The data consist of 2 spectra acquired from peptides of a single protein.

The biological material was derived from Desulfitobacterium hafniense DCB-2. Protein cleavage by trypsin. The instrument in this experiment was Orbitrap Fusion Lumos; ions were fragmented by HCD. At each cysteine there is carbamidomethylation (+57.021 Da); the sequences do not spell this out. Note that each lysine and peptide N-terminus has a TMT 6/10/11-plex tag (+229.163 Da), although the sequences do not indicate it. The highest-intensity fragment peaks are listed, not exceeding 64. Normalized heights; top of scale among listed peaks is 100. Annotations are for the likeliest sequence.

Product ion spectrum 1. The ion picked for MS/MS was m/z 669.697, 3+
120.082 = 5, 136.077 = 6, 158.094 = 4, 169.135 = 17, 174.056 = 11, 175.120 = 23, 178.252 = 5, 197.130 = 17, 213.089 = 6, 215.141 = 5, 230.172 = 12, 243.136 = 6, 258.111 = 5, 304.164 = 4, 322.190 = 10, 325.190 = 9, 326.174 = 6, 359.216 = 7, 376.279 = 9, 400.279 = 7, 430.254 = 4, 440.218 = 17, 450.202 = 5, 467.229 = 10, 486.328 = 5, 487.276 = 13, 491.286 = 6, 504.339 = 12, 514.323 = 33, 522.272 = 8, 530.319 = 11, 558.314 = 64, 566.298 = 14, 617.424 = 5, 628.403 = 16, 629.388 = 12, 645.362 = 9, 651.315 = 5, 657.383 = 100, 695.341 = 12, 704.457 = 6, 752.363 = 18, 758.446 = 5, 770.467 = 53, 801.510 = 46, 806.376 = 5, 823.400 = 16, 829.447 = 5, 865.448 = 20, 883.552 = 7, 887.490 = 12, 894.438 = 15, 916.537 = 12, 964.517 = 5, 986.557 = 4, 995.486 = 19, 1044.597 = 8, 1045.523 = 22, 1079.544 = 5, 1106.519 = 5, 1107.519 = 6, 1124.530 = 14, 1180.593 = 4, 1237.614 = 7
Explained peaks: y1+ +R 175.120, y2+ +E 304.164, y3+ +Y 467.229, y4+ +V 566.298, y5+ +E 695.341, y6+ +Q 823.400, y7+ +A 894.438, y8+ +T 995.486, y9+ +E 1124.530, y10+ +L 1237.614, b1+ +E 359.216, b2+ +A 430.254, b3+ +G 487.276, b4+ +A 558.314, b5+ +V 657.383, b6+ +I 770.467, b7+ +L 883.552, y1-NH3+ 158.094, y3-NH3+ 450.202, y6-NH3+ 806.376, y9-H2O+ 1106.519, a4+ 530.319, a5+ 629.388, internal LE-CO 215.141, internal LE 243.136, internal QE 258.111, Imm-Y 136.077, tag ion 230.172, y9-H2O+ isotope 1107.519
Best match: EAGAVILETAQEVYER, probability 99%

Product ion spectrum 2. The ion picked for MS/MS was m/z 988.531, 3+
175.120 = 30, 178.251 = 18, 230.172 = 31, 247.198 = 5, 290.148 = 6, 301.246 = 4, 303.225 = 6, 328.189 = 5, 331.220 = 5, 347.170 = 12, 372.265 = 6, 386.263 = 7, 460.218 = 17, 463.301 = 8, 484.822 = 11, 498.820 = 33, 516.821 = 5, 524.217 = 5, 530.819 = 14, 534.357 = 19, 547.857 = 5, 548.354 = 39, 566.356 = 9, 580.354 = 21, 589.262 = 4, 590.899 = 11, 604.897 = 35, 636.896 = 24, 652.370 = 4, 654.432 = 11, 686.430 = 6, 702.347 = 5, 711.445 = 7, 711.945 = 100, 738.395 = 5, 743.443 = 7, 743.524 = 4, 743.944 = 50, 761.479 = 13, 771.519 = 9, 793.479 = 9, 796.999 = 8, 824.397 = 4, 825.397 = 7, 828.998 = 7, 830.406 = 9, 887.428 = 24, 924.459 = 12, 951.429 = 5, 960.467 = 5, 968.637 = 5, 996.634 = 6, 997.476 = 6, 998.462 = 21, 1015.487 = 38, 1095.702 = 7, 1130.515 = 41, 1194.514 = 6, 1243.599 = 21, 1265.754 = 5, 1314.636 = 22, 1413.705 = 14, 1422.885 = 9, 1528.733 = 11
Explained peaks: y1+ +R 175.120, y2+ +D 290.148, y4+ +SM(ox) 524.217, y9+ 951.429, y11+ +DQ 1194.514, b1+ +T 331.220, b6++ 530.819, b7++ +V 580.354, b8++ +L 636.896, b9++ +V 686.430, b10++ +D 743.944, b11++ +V 793.479, b12++ +A 828.998, y4-CH4SO+ 460.218, y5-CH4SO+ 589.262, y6-CH4SO+ 702.347, y8-CH4SO+ 830.406, y9-CH4SO+ 887.428, y10-CH4SO+ 1015.487, y11-CH4SO+ 1130.515, y12-CH4SO+ 1243.599, y13-CH4SO+ 1314.636, y14-CH4SO+ 1413.705, y15-CH4SO+ 1528.733, b3-CH4SO+ 771.519, b6-CH4SO+ 996.634, b7-CH4SO+ 1095.702, b10-CH4SO+ 1422.885, a1+ 303.225, internal LVD 328.189, tag ion 230.172
Best match: TM(ox)KPGAVLVDVAIDQGGAIESM(ox)DR, probability 99%

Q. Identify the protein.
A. Alanine dehydrogenase (Dhaf_2068, B8FRW7).

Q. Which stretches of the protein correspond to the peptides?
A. EAGAVILETAQEVYER (52-67), TMKPGAVLVDVAIDQGGAIESMDR (257-280).

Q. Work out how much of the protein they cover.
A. Sequence coverage: 40/371 residues, 11%.